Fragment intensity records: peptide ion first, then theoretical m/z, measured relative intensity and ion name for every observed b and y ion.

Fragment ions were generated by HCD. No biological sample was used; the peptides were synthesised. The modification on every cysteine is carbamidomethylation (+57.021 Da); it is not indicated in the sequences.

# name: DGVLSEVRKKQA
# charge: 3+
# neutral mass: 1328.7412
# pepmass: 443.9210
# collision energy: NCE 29
mz	Intensity (%)	annotation
173.056	6.0	b2
218.114	2.0	y2
272.124	7.0	b3
365.240	4.0	y6(2+)
429.761	4.0	y7(2+)
473.277	38.0	y8(2+)
529.819	100.0	y9(2+)
579.354	11.0	y10(2+)
607.864	4.0	y11(2+)
729.473	1.0	y6
945.548	1.0	y8

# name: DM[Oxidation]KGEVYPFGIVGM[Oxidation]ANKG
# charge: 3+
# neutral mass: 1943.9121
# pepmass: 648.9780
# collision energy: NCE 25
mz	Intensity (%)	annotation
204.134	7.0	y2
318.177	5.0	y3
346.673	22.0	y7(2+)
389.214	8.0	y4
403.215	5.0	y8(2+)
420.184	16.0	b7(2+)
431.726	7.0	y9(2+)
468.710	44.0	b8(2+)
536.250	13.0	y5
542.244	10.0	b9(2+)
553.787	100.0	y11(2+)
570.755	43.0	b10(2+)
593.271	87.0	y6
627.297	40.0	b11(2+)
635.318	16.0	y12(2+)
676.297	29.0	b6
676.831	8.0	b12(2+)
692.340	75.0	y7
805.424	13.0	y8
839.360	82.0	b7
862.445	60.0	y9
1009.514	17.0	y10
1083.482	10.0	b9
1106.566	19.0	y11
1140.503	28.0	b10
1253.587	10.0	b11

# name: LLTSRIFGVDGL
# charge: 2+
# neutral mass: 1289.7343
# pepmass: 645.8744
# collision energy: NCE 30
mz	Intensity (%)	annotation
132.102	26.6	y1
189.123	45.8	y2
227.175	35.1	b2
304.150	36.2	y3
328.223	10.6	b3
571.356	31.9	b5
684.440	21.3	b6
831.509	53.2	b7
888.530	27.7	b8
963.526	14.9	y9
987.599	73.4	b9
1064.573	100.0	y10
1102.625	36.2	b10
1159.647	20.2	b11
1177.658	12.8	y11

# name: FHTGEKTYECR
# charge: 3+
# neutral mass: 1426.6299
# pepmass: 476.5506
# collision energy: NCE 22
mz	Intensity (%)	annotation
285.135	34.0	b2
314.131	2.0	y4(2+)
335.150	5.0	y2
364.655	6.0	y5(2+)
386.182	4.0	b3
401.198	3.0	b7(2+)
428.703	2.0	y6(2+)
464.192	8.0	y3
482.730	2.0	b8(2+)
521.735	13.0	y8(2+)
547.251	2.0	b9(2+)
572.259	100.0	y9(2+)
627.255	11.0	y4
640.788	6.0	y10(2+)
700.341	7.0	b6
728.303	7.0	y5

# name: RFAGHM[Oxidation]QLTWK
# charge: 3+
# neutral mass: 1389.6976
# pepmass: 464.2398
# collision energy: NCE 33
mz	Intensity (%)	annotation
147.113	53.0	y1
285.151	76.0	b5(2+)
304.177	4.0	b2
333.192	33.0	y2
358.668	35.0	b6(2+)
375.214	7.0	b3
411.713	2.0	y6(2+)
422.698	81.0	b7(2+)
432.235	100.0	b4
434.240	27.0	y3
479.240	26.0	b8(2+)
480.242	13.0	y7(2+)
508.753	1.0	y8(2+)
529.764	10.0	b9(2+)
544.271	3.0	y9(2+)
547.324	18.0	y4
569.294	52.0	b5
622.803	2.0	b10(2+)
675.382	13.0	y5
716.330	7.0	b6
822.418	6.0	y6
844.388	2.0	b7
1058.520	2.0	b9

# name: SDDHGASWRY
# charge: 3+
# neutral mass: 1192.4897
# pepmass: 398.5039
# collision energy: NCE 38
mz	Intensity (%)	annotation
182.081	7.0	y1
203.066	7.0	b2
228.080	3.0	b4(2+)
292.109	4.0	b6(2+)
338.182	17.0	y2
438.709	17.0	y7(2+)
455.152	1.0	b4
512.174	5.0	b5
524.262	21.0	y3
553.736	2.0	y9(2+)
583.211	4.0	b6
611.294	29.0	y4
682.331	22.0	y5
739.352	100.0	y6
876.411	3.0	y7

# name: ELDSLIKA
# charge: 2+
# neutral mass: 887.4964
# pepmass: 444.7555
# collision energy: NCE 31
mz	Intensity (%)	annotation
218.150	100.0	y2
243.134	5.0	b2
266.179	2.0	y5(2+)
323.692	1.0	y6(2+)
331.234	39.0	y3
445.193	2.0	b4
531.350	28.0	y5
646.377	49.0	y6
759.461	4.0	y7

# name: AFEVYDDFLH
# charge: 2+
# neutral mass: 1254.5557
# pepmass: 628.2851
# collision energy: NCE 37
mz	Intensity (%)	annotation
156.077	100.0	y1
219.113	68.0	b2
269.161	26.0	y2
348.155	26.0	b3
416.229	10.0	y3
531.256	8.0	y4
646.283	14.0	y5
809.346	23.0	y6
908.415	13.0	y7
1037.457	6.0	y8

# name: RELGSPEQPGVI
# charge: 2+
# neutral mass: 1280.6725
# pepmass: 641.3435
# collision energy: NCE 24
mz	Intensity (%)	annotation
132.102	2.0	y1
231.170	4.0	y2
385.245	58.0	y4
449.225	7.0	b8(2+)
497.751	4.0	b9(2+)
513.303	2.0	y5
526.262	23.0	b10(2+)
543.289	15.0	b5
575.796	44.0	b11(2+)
739.398	6.0	y7
769.384	9.0	b7
897.442	100.0	b8
1051.517	17.0	b10
1150.585	4.0	b11

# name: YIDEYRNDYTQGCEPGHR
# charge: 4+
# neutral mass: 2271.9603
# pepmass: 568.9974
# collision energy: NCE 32
mz	Intensity (%)	annotation
175.119	14.0	y1
233.630	29.0	y4(2+)
277.155	14.0	b2
312.178	3.0	y2
369.199	11.0	y3
378.166	3.0	y6(2+)
392.182	3.0	b3
406.677	7.0	y7(2+)
466.252	100.0	y4
470.706	3.0	y8(2+)
521.224	10.0	b4
535.233	2.0	b8(2+)
584.922	1.0	y14(3+)
595.295	17.0	y5
602.762	4.0	y10(2+)
616.765	1.0	b9(2+)
627.936	1.0	y15(3+)
660.275	4.0	y11(2+)
666.278	8.0	y16(3+)
667.288	4.0	b10(2+)
703.973	2.0	y17(3+)
755.325	13.0	y6
795.347	7.0	y13(2+)
812.347	48.0	y7
876.879	4.0	y14(2+)
940.405	14.0	y8
941.400	9.0	y15(2+)
998.914	4.0	y16(2+)
1041.453	6.0	y9
1069.458	6.0	b8
1232.522	2.0	b9
1333.570	2.0	b10